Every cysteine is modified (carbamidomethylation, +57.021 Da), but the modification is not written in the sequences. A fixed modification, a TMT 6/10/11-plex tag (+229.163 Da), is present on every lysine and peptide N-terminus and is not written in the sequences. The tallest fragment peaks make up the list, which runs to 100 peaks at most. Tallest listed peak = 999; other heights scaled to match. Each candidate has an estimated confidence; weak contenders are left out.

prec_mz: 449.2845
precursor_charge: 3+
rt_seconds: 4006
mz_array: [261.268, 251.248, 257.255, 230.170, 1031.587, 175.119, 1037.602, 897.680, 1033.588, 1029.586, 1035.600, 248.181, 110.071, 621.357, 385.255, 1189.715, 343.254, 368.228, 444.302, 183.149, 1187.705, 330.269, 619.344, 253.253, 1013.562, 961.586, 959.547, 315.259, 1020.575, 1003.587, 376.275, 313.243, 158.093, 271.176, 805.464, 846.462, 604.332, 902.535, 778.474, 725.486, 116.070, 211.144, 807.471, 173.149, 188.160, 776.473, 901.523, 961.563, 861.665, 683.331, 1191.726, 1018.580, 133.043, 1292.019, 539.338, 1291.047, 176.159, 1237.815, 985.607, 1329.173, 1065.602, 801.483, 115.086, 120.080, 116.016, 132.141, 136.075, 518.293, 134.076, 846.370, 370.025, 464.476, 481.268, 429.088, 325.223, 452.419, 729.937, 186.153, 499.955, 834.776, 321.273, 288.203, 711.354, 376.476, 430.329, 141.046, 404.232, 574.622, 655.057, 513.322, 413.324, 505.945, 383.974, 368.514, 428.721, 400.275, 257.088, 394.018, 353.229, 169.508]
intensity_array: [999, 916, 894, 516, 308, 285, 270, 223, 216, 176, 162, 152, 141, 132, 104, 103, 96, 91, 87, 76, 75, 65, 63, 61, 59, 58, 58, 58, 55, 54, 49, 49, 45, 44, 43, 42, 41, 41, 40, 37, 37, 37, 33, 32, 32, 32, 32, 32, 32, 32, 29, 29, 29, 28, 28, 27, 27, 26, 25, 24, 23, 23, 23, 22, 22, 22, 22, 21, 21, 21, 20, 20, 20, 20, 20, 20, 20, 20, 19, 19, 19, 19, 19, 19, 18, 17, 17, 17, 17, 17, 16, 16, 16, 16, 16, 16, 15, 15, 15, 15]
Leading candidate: LTCKPIR (0.90)
Modifications: only the fixed ones
Theoretical neutral mass: 1344.8317 Da
Mass error: -0.0 ppm
Intensity explained: 19%
Bond coverage: 6 of 6
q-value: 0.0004
Organism: Mytilus galloprovincialis
Residues whose order the peaks leave open: none
Matched peaks: 175.119 -> y1; 288.203 -> y2; 385.255 -> y3; 902.535 -> y5; 1003.587 -> y6; 343.254 -> b1; 444.302 -> b2; 604.332 -> b3; 961.586 -> b4; 158.093 -> y1-NH3; 271.176 -> y2-NH3; 368.228 -> y3-NH3; 725.486 -> y4-NH3; 315.259 -> a1; 133.043 -> Imm-C(cam); 230.170 -> intact tag

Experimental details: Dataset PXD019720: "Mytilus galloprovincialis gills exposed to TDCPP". The sample was prepared from Mytilus galloprovincialis. Enzyme: trypsin. Acquisition was done on LTQ Orbitrap Elite.